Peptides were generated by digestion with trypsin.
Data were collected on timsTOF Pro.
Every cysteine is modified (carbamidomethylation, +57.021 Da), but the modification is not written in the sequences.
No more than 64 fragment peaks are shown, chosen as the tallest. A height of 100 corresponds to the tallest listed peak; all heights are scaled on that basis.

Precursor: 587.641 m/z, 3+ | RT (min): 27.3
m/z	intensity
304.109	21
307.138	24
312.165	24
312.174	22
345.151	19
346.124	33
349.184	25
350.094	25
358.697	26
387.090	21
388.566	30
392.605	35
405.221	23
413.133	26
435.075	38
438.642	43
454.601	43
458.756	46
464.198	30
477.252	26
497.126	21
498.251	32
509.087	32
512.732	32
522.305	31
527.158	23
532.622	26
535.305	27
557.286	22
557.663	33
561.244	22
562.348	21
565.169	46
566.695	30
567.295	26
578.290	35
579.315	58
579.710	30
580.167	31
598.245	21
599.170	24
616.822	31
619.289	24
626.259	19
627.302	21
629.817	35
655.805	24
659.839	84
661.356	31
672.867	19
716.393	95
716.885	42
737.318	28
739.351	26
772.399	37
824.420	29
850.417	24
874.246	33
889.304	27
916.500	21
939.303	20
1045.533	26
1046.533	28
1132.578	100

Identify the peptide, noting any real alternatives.
  ISELSVSESIHGPLHR, confident

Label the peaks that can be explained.
304.109 (internal SES), 312.174 (y2), 358.697 (y6^2), 405.221 (internal IHGP), 458.756 (y8^2), 522.305 (y4), 659.839 (y12^2), 716.393 (y6), 772.399 (y14-17^2), 824.420 (y15^2), 916.500 (y8), 1045.533 (b10), 1046.533 (b10 M+1), 1132.578 (y10)